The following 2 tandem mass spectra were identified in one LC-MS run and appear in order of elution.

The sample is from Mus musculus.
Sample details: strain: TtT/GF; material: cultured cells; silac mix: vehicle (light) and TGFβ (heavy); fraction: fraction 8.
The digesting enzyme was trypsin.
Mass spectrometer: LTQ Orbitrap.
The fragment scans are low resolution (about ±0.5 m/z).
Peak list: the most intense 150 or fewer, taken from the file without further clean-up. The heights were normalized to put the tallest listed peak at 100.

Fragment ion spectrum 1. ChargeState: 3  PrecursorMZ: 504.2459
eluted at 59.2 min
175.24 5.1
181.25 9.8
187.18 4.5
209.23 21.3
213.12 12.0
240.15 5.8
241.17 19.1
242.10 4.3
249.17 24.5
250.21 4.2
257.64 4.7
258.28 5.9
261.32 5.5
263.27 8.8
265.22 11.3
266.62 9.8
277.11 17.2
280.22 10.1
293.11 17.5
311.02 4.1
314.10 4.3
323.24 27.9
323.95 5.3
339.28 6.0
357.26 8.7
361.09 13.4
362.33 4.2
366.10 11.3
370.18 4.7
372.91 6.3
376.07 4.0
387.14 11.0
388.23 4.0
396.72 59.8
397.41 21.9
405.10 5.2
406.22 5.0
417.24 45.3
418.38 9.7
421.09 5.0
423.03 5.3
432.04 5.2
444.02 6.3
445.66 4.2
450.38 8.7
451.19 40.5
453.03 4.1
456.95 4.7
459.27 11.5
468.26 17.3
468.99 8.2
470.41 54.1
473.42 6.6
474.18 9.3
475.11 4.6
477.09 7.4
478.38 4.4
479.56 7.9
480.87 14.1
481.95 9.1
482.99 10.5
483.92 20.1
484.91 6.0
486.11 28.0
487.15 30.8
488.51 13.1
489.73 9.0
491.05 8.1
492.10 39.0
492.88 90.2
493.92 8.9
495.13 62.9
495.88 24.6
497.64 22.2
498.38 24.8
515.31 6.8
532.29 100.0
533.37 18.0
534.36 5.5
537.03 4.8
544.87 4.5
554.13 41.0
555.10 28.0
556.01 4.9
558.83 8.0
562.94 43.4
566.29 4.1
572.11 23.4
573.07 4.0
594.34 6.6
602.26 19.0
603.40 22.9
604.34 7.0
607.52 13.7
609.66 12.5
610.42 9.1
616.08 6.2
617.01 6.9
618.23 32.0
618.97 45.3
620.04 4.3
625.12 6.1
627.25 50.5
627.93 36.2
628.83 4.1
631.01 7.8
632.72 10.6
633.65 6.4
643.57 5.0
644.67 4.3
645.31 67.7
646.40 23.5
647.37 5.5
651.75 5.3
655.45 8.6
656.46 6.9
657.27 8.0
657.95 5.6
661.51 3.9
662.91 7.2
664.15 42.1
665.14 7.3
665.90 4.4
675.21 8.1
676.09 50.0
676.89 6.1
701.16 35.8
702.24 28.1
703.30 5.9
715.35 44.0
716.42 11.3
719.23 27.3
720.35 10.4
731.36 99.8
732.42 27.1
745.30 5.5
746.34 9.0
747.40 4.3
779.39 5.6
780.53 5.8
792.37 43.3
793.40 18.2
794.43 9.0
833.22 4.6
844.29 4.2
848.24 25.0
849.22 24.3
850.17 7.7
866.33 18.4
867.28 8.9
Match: C(+57.02)PENAFFLDHVR(+6.02), 99%
Ions assigned: 181.25: y1 | 280.22: y2 | 417.24: y3 | 532.29: y4 | 645.31: y5 | 792.37: y6 | 396.72: y6(2+) | 470.41: y7(2+) | 562.94: y9(2+) | 627.25: y10(2+) | 676.09: y11(2+) | 451.19: y11(3+) | 387.14: b3 | 572.11: b5 | 719.23: b6 | 866.33: b7 | 498.38: parent-H2O(3+) | 388.23: b3 M+1 | 418.38: y3 M+1 | 533.37: y4 M+1 | 573.07: b5 M+1 | 646.40: y5 M+1 | 720.35: b6 M+1 | 793.40: y6 M+1 | 867.28: b7 M+1

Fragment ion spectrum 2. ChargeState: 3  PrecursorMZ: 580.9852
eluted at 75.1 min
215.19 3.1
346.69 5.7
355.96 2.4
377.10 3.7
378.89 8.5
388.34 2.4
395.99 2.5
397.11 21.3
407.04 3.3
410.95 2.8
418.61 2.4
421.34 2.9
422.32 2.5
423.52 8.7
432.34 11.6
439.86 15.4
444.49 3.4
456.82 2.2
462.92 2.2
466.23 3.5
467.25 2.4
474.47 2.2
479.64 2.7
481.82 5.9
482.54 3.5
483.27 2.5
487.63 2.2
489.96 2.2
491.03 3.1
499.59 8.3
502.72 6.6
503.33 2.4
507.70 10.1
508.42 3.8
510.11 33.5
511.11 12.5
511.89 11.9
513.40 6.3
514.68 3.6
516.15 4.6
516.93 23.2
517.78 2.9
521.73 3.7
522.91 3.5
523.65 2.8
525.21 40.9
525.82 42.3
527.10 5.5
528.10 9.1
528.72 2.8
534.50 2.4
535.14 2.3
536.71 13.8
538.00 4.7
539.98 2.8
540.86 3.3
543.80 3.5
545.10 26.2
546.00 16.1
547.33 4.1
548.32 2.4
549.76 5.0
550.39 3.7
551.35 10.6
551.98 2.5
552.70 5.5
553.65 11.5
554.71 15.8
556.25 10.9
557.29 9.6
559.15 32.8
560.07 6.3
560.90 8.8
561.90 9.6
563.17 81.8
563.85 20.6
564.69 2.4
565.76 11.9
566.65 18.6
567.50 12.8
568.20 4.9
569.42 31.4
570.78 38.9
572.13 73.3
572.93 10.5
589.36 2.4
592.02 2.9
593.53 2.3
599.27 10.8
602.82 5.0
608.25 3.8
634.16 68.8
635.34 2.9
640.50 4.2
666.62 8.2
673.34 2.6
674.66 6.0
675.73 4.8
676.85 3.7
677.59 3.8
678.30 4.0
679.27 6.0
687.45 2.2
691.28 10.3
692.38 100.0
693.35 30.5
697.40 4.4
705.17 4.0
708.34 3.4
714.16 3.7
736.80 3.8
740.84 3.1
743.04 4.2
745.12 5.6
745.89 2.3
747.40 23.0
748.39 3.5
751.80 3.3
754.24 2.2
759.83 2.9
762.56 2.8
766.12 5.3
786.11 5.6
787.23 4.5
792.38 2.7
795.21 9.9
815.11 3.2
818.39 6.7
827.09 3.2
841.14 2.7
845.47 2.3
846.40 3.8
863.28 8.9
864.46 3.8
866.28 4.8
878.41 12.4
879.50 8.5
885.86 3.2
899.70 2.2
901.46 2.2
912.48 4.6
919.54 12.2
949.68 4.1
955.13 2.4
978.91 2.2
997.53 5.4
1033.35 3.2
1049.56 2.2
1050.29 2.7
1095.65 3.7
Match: GHIASVLNAWPEDVVK(+6.02), 99%
Ions assigned: 692.38: y6 | 878.41: y7 | 439.86: y7(2+) | 678.30: b7 | 792.38: b8 | 397.11: b8(2+) | 863.28: b9 | 432.34: b9(2+) | 1049.56: b10 | 525.21: b10(2+) | 795.21: b15(2+) | 693.35: y6 M+1 | 864.46: b9 M+1 | 879.50: y7 M+1